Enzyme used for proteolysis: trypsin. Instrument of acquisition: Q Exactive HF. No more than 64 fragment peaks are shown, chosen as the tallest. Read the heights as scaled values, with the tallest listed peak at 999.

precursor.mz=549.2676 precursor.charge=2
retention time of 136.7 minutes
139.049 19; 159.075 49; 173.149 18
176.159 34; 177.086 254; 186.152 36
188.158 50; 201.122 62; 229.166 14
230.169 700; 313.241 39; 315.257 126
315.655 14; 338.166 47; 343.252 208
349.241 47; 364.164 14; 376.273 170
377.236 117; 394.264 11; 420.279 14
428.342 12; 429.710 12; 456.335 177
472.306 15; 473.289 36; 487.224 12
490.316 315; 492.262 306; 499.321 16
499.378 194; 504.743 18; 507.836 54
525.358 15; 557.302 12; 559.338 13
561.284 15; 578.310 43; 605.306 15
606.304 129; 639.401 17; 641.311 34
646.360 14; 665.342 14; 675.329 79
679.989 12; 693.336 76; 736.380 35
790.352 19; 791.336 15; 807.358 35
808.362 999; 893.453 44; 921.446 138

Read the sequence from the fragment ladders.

Given a precursor m/z of 549.2676 and a charge of 2+, the neutral mass equals 1096.521 Da.

We read the b series from the N-terminus, starting from a proton (1.007):
b1 377.236: +376.229 = F with the terminal +229.16
b2 492.262: +115.026 = D
b3 606.304: +114.042 = N
b4 693.336: +87.032 = S
b5 808.362: +115.026 = D
b6 921.446: +113.084 = L/I
Remainder from the last b ion to MH+ minus water: 158.07 = a gap that may be A + S, or G + T (this step gives no order)

Combined: [+229.1629]-FDNSDL{158.07}. These steps give only the mass of each gap. I and L are not distinguished.

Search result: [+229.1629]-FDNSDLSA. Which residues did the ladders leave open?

- SA: calculated 158.069, observed 158.07
Total: 1096.524 Da calculated, 1096.521 Da from the precursor.

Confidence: confident
Interpreted peaks:
mz,ion
159.075,y2-H2O
177.086,y2
201.122,int LS
230.169,intact tag
349.241,a1
377.236,b1
492.262,b2
578.310,a3
606.304,b3
665.342,a4
675.329,b4-H2O
693.336,b4
790.352,b5-H2O
791.336,b5-NH3
808.362,b5
893.453,a6
921.446,b6